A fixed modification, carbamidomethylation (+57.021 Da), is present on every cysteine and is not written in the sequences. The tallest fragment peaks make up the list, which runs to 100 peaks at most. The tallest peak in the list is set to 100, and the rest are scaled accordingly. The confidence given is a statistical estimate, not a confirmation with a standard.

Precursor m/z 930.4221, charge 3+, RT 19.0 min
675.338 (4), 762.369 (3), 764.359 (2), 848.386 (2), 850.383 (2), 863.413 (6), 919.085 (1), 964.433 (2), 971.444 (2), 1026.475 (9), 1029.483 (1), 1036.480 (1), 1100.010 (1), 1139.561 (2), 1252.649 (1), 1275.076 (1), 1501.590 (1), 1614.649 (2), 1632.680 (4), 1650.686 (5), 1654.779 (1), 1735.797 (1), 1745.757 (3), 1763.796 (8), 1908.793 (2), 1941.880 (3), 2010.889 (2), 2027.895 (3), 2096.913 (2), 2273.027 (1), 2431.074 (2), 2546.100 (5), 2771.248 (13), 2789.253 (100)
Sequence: EIM[Oxidation]DSQKPGNCCTLIYTSGTTGDPK, 0.90
Modified residues: oxidation on M3
Precursor mass error: +3.3 ppm
Intensity explained: 84%
Order taken from the database: E1-K7, P8-T13, G19-T20, T21-G22, P24-K25
Identified fragments:
y7	675.338
y8	762.369
b7	848.386
y9	863.413
y18^2	971.444
y10	1026.475
y11	1139.561
y12	1252.649
b14-H2O	1632.680
b14	1650.686
a15	1735.797
b15-H2O	1745.757
b15	1763.796
y18	1941.880
b17-NH3	2010.889
b17	2027.895
b18-H2O	2096.913
b20	2273.027
b22	2431.074
b23	2546.100
parent	2789.253

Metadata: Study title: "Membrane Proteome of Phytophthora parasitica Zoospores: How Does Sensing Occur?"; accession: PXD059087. Taxonomy: Phytophthora nicotianae. The sample: material: zoospore flagella membrane fraction; time: zoospore stage; medium: V8 liquid medium, then 2% water agar for 7 days, zoospores released in water; extract: membrane-enriched (Mem-PER), SDS-PAGE gel band in-gel tryptic digest. Proteolysis was carried out with trypsin. The experiment used timsTOF Pro as its mass spectrometer.